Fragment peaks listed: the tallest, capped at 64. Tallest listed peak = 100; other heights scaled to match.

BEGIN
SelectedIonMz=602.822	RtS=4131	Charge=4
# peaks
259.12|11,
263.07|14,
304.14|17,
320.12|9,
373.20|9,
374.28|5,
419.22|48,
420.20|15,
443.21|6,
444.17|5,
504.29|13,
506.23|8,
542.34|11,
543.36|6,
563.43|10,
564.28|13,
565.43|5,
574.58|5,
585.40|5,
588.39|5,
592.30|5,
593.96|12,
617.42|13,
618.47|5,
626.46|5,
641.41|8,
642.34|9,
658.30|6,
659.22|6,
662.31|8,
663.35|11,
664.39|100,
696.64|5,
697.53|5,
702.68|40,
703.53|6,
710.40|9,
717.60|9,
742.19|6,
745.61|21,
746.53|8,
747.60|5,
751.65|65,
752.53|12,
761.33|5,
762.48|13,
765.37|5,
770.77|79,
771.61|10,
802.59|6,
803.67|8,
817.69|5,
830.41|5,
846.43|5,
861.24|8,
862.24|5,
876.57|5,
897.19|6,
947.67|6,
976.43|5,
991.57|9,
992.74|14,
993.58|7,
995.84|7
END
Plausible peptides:
  VGFDPTASSLHIGHLMQLMVVR (prob. 99%)
Elemental formula: C107H174N30O29S2
Calculated monoisotopic mass: 2407.2504 Da
Matched intensity: 54%
From protein: Tyrosine--tRNA ligase (tyrS, U1F7P7)
Organism: Cutibacterium granulosum
Precursor neutral mass: 2407.259 Da
Cleavage: one end was not made by the enzyme
Stretches of unproven order: P5-A7, S9-L10, H11-H14, M16-Q17, M19-R22
Fragment matches: y18+++ = 664.39; y21+++ = 770.77; y20+++ = 751.65; b4 = 419.22; y19+++ = 702.68; b3 = 304.14; b4 iso1 = 420.20; y4 = 504.29; y5 = 617.42; y3 or y6++ = 373.20; y12++ = 717.60; b14++ = 710.40; y15++ = 861.24; y7 = 876.57; y5 iso1 = 618.47; y14++ = 817.69

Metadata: Sample species: Cutibacterium granulosum DSM 20700. Protease: trypsin. Instrument: Orbitrap Fusion Lumos; fragmentation: CID. Fragment tolerance: 0.5 m/z.